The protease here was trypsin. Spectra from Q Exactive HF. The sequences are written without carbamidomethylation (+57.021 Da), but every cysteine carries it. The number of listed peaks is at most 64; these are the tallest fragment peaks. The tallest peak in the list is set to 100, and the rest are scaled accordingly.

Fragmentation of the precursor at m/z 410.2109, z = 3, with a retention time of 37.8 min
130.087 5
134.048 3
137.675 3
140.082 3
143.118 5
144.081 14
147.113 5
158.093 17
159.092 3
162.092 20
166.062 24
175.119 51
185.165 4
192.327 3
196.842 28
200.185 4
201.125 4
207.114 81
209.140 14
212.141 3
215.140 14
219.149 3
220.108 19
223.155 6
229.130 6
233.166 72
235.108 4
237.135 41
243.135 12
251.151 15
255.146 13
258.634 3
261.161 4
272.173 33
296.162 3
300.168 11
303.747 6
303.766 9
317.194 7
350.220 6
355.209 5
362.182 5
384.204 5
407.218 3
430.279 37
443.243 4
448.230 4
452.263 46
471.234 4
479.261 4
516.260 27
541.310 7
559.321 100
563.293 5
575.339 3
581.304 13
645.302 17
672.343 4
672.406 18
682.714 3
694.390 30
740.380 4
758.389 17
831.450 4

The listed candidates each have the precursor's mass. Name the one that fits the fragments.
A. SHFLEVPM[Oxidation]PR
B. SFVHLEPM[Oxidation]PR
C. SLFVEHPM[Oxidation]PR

Select B (SFVHLEPM[Oxidation]PR). Ion types: b and y; matched: 4 for A, 9 for B and 5 for C.

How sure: very high, 99%
Labelled peaks:
y1-NH3	158.093
y1	175.119
a2	207.114
b2	235.108
y2-NH3	255.146
y4^2+	258.634
y2	272.173
int VHL	350.220
y3-CH4SO	355.209
int FVH	384.204
a4	443.243
y7^2+	448.230
y4-CH4SO	452.263
b4	471.234
int VHLE	479.261
y4	516.260
y5-CH4SO	581.304
y5	645.302
y6-CH4SO	694.390
y6-H2O	740.380
y6	758.389
y7-CH4SO	831.450